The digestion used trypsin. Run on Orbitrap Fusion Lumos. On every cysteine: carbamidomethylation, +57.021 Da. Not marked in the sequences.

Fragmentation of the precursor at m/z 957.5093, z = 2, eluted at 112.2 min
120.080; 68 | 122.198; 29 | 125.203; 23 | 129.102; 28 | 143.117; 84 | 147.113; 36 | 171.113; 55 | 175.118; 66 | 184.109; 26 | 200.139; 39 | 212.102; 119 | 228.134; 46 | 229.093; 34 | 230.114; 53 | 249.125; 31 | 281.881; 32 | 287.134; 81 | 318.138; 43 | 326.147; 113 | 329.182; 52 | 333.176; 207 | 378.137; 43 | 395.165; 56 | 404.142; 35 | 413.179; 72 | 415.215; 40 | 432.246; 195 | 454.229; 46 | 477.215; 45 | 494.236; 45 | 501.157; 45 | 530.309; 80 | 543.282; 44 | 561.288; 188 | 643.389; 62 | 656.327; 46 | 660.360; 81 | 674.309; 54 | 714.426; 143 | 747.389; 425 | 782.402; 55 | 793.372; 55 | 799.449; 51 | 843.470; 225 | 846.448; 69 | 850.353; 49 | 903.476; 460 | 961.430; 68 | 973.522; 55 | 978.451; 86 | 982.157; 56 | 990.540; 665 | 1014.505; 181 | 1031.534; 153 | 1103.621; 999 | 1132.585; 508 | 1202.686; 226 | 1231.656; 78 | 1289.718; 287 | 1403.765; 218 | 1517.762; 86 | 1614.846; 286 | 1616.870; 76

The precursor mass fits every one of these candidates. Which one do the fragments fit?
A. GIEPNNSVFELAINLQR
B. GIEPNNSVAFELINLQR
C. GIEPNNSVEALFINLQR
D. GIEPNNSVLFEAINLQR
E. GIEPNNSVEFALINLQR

Choice D, GIEPNNSVLFEAINLQR. Looking at matched b and y ions, we get 10 for A, 9 for B, 9 for C, 12 for D and 9 for E.

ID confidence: 99%
Peaks accounted for:
120.08 imm(F)
143.12 a2
171.11 b2
175.12 y1
184.11 internal PN-CO
200.14 internal IN-CO
212.10 internal PN
228.13 internal IN
229.09 internal NN
326.15 internal PNN
413.18 internal PNNS
454.23 internal IEPN
530.31 y4
643.39 y5
714.43 y6
843.47 y7
973.52 y8-NH3
990.54 y8
1103.62 y9
1202.69 y10
1289.72 y11
1403.77 y12
1614.85 y14